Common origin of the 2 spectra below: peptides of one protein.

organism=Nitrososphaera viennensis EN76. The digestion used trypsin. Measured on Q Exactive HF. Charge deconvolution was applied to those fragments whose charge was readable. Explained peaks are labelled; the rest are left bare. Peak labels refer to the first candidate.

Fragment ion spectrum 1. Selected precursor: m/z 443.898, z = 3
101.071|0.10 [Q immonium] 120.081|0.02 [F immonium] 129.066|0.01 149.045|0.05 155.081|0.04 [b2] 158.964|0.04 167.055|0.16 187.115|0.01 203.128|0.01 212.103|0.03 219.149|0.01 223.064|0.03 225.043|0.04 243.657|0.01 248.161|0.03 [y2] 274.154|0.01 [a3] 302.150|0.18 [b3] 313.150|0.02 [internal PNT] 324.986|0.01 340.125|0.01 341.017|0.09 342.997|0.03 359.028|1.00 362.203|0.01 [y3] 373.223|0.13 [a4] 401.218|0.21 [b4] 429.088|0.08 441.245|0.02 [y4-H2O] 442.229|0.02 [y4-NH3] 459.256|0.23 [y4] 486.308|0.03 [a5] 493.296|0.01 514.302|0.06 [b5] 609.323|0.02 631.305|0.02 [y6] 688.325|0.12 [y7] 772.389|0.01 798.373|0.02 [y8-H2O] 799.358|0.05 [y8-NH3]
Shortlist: {"PGFVIQGGDPNTK": "99%"}

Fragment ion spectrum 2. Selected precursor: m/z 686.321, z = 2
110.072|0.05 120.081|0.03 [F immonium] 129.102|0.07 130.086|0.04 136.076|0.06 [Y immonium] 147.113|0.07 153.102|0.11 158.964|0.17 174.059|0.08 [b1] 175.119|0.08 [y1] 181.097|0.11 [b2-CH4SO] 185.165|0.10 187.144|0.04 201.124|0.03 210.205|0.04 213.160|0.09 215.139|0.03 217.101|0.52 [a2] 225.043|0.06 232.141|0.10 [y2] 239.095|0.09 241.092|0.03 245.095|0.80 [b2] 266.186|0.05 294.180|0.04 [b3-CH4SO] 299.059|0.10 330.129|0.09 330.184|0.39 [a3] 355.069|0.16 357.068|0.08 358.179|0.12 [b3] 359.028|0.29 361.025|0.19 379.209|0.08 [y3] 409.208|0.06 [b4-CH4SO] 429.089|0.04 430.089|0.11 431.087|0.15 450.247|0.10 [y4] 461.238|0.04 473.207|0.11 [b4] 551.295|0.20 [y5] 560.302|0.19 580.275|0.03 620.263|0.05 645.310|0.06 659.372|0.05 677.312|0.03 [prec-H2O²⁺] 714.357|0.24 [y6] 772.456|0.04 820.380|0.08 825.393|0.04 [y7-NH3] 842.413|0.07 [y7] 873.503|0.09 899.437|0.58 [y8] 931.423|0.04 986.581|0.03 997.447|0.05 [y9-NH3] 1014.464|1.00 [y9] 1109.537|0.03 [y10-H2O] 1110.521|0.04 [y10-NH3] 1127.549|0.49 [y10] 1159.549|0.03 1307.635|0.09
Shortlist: {"[Delta:H(2)C(2)]-M[Oxidation]ALDGQYTAFGR": "85%", "something unlisted": "15%"}

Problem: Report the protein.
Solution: dolichyl-phosphooligosaccharide-protein glycotransferase (NVIE_025270, A0A060HUN4).

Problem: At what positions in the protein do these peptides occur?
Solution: PGFVIQGGDPNTK (795-807), MALDGQYTAFGR (867-878).

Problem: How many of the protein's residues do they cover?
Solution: A total of 25 of 921 residues (3%).